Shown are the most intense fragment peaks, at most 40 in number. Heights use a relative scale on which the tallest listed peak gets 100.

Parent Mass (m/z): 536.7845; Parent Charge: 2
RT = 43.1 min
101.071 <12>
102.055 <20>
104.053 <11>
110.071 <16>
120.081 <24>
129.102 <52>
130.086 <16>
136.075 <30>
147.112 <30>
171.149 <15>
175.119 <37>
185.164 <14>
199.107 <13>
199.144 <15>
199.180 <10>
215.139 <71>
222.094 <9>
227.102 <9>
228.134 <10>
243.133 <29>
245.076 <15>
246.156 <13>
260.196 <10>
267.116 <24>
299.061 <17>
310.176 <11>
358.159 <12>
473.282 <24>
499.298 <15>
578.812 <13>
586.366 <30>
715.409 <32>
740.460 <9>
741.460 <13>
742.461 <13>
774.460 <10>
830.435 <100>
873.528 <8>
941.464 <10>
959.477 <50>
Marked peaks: 175.119 -> y1, 246.156 -> y2, 473.282 -> y4, 586.366 -> y5, 715.409 -> y6, 830.435 -> y7, 959.477 -> y8, 243.133 -> b2, 358.159 -> b3, 941.464 -> y8-H2O, 215.139 -> a2, 228.134 -> int. LN, 245.076 -> int. ED, 102.055 -> immonium E
Match: IEDELNIAR 99%
PTMs: none
Precursor error: -1.5 ppm
Share of listed intensity explained: 52%
Backbone bonds with an ion: 7 of 8
Protein: Charged multivesicular body protein 4 (shrb, Q8T0Q4)
Residues: 43-51
Species: Drosophila melanogaster
Observed mass: 1071.554 Da
Residues whose order the peaks leave open: N6-I7

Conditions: Organism: Drosophila melanogaster. The proteins underwent trypsin digestion. Acquisition: HCD on Q Exactive.